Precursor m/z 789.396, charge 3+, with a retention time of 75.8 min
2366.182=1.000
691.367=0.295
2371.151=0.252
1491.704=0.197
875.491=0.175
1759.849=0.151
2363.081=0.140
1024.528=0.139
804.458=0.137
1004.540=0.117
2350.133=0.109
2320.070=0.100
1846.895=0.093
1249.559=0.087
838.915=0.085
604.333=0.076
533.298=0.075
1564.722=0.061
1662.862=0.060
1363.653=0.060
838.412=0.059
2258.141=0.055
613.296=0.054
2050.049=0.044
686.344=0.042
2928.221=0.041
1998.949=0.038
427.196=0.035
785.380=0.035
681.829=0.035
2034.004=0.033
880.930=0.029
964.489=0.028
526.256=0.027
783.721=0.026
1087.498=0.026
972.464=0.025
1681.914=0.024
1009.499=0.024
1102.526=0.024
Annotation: 2366.182 -> precursor, 691.367 -> y7, 1491.704 -> b13, 875.491 -> y9, 804.458 -> y8, 1004.540 -> y10, 1249.559 -> b11, 838.915 -> b15++ isotope, 604.333 -> y6, 533.298 -> y5, 838.412 -> b15++, 681.829 -> b12++, 2034.004 -> b19, 783.721 -> precursor-NH3+++
Interpretation: KVEKDTM[Oxidation]SDQALEALSASLGTR (0.90)
Modified residues: oxidation on M7
Theoretical neutral mass: 2365.1795 Da
Bond coverage: 8 of 21
Species: Homo sapiens
Observed mass: 2365.166 Da
Residues whose order the peaks leave open: K1-A11, S18-L19, G20-R22

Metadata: Origin (species): Homo sapiens. Biopsies lysed in HEN buffer with NBF-Cl; persulfidated proteins enriched (dimedone-based switch) or total proteome after methanol/chloroform precipitation; trypsin digestion, HLB desalting; nanoLC C18 gradient, timsTOF Pro 2 PASEF DDA; PEAKS Online. The sample: material: esophageal biopsy. For digestion, trypsin was used. Spectrometer: timsTOF Pro 2.